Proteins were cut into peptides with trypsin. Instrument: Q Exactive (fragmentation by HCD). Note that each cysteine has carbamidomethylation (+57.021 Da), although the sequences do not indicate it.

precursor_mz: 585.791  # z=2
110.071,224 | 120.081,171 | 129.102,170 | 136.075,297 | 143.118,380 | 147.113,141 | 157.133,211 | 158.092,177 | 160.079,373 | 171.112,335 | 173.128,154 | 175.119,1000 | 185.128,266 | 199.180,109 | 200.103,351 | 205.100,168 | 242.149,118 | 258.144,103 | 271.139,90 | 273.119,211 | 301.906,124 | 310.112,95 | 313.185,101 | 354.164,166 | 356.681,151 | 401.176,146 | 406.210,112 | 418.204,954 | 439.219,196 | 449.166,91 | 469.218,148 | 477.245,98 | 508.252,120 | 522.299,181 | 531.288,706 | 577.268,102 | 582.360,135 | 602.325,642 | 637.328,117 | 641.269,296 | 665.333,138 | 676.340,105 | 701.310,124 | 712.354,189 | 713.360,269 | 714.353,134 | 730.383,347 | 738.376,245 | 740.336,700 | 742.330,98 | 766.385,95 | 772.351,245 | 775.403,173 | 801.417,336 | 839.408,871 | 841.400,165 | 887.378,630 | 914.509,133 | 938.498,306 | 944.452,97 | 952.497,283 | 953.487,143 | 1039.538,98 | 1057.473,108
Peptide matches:
1. LGIN[Deamidated]ADFYEK, secure
Modifications: deamidation on N4 | Share of listed intensity explained: 20% | Backbone bonds with an ion: 7 of 9 | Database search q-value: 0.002 | Observed mass: 1169.567 Da
What each peak is:
120.08 Imm-F
129.10 y_1-H2O
136.08 Imm-Y
143.12 a_2
147.11 y_1
171.11 b_2
258.14 y_2-H2O
439.22 y_3
577.27 precursor-NH3 2+
701.31 y_5
714.35 b_7-H2O
772.35 y_6
887.38 y_7
1057.47 y_9